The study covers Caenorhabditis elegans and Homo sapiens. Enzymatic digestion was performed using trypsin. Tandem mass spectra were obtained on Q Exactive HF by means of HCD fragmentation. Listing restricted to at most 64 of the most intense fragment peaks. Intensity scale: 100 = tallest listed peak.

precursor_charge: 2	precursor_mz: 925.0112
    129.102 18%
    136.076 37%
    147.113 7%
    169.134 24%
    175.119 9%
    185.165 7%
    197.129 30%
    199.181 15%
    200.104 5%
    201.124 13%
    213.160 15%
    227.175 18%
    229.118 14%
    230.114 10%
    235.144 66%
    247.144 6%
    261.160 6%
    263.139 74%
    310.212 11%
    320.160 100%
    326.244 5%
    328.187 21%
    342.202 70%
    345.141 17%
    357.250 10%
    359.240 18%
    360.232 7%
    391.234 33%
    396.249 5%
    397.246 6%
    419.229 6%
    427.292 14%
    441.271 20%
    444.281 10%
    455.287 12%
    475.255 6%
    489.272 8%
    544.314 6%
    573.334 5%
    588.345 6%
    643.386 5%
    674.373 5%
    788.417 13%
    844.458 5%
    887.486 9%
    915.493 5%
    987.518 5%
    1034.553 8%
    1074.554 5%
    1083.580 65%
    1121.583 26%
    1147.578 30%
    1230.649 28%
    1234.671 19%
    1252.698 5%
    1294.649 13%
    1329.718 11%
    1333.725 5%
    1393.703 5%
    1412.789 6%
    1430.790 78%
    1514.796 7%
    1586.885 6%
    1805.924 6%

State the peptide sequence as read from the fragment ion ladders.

From precursor m/z 925.0112 and charge 2+, the neutral mass comes to 1848.008 Da.

The y series goes from the C-terminus, and its starting value is water plus a proton (19.018):
y1 147.113: +128.095 = K
y3 357.250: +210.137 = a mass that would fit L/I + P
y4 444.281: +87.031 = S
y6 674.373: +230.092 = a mass that would fit E + T, or M + V
y7 788.417: +114.044 = N
y8 887.486: +99.069 = V
y9 1034.553: +147.067 = F
y10 1121.583: +87.030 = S
y11 1234.671: +113.088 = L/I
y12 1333.725: +99.054 = V
y13 1430.790: +97.065 = P
y? 1586.885: +156.095 = a mass that would fit R, or G + V
Delta mass, final y ion to intact peptide (MH+): 262.13 = a mass that would fit V + Y

b ladder as read from the N-terminus, with a proton (1.007) as the base:
b2 263.139: +262.132 = a mass that would fit V + Y
b3 320.160: +57.021 = G
b4 419.229: +99.069 = V

These steps get as far as [262.132 Da]GVPVLSFVN[230.092 Da]S[210.137 Da]K, leaving the gaps open. Leu and Ile weigh the same, so both are written L.

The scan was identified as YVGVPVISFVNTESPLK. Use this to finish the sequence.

The gap of 262.132 is YV, calculated 262.132.
The gap of 230.092 is TE, calculated 230.090.
The gap of 210.137 is PL, calculated 210.137.
Peptide mass: 1848.003 Da (calculated).

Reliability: very strong, 99%
Ion assignments: 320.160: b3; 1430.790: y13; 263.139: b2; 235.144: a2; 136.076: imm. Y; 391.234: a4; 197.129: internal-VP; 1121.583: y10; 169.134: internal-VP-CO; 1234.671: y11; 129.102: y1-H2O; 345.141: internal-NTE; 213.160: internal-VI; 788.417: y7; 201.124: internal-IS; 310.212: internal-PVI; 357.250: y3; 444.281: y4; 887.486: y8; 1034.553: y9; 147.113: y1; 185.165: internal-VI-CO; 247.144: internal-FV; 1412.789: y13-H2O; 419.229: b4; 1586.885: y15; 397.246: internal-PVIS; 544.314: internal-PVISF; 674.373: y6; 643.386: internal-PVISFV; 1333.725: y12